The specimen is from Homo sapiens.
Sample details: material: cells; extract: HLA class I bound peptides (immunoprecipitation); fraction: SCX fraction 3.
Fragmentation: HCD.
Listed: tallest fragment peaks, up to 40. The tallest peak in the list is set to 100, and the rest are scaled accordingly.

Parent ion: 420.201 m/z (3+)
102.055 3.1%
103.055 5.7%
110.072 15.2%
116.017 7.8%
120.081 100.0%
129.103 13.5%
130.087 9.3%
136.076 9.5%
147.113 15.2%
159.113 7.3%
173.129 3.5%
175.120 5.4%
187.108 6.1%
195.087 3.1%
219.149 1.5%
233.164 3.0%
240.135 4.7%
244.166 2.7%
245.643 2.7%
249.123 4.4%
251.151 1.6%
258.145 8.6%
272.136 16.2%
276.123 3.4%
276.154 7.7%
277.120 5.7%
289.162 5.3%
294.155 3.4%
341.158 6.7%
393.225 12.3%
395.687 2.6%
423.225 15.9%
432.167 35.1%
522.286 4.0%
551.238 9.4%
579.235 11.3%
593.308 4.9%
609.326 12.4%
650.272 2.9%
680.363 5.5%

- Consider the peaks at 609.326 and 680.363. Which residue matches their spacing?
  Delta = 71.037; match: alanine (A) (residue mass 71.037).

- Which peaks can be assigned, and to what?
  imm(E) = 102.055, imm(F) = 120.081, y1-H2O+ = 129.103, y1-NH3+ = 130.087, y1+ = 147.113, SV-CO internal = 159.113, SV internal = 187.108, FE-CO internal = 249.123, y2-H2O+ = 258.145, b2+ = 272.136, y2+ = 276.154, FE internal = 277.120, y3+ = 423.225, b3+ = 432.167, a4+ = 551.238, b4+ = 579.235, y5+ = 609.326, b5+ = 650.272, y6+ = 680.363

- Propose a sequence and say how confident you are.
  RN[Deamidated]C[Carbamidomethyl]FASVFEK (prob. 99%)

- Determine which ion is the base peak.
  m/z 120.081 is assigned as imm(F), that is, the immonium ion of phenylalanine.